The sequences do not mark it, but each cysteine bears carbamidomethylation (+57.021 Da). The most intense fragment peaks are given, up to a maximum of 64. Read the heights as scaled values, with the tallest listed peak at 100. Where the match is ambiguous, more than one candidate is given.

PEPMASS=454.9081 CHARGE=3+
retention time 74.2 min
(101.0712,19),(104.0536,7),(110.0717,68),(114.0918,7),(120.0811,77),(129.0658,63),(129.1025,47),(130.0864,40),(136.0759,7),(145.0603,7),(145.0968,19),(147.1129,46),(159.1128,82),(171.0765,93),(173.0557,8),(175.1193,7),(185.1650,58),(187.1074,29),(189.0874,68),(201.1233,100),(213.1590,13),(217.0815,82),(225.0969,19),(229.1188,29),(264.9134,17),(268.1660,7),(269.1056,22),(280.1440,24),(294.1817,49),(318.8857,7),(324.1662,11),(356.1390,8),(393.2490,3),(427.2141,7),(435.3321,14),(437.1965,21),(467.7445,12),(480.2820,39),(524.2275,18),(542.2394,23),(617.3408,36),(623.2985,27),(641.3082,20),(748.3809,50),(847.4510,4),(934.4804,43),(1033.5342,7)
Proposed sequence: TDIVSVMHSVFK - almost certain, 99%
Modifications: none
Calculated mass: 1361.7013 Da
Mass error: +0.8 ppm
Explained intensity: 71%
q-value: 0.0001
Observed mass: 1361.702 Da
Peak assignments: 201.1233 = internal DI-CO, 159.1128 = internal VS-CO, 217.0815 = b2, 120.0811 = imm(F), 189.0874 = a2, 110.0717 = imm(H), 185.1650 = internal IV-CO, 748.3809 = y6, 294.1817 = y2, 129.1025 = y1-H2O, 147.1129 = y1, 934.4804 = y8, 130.0864 = y1-NH3, 480.2820 = y4, 617.3408 = y5, 229.1188 = internal DI, 187.1074 = internal VS, 269.1056 = internal MH, 225.0969 = internal HS, 213.1590 = internal IV, 467.7445 = y8++, 324.1662 = internal HSV, 356.1390 = internal MHS, 104.0536 = imm(M), 847.4510 = y7, 393.2490 = y3

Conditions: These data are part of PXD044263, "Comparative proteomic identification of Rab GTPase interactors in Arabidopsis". Derived from Arabidopsis thaliana. Enzymatic digestion was performed using trypsin. The measurements were made on Q Exactive.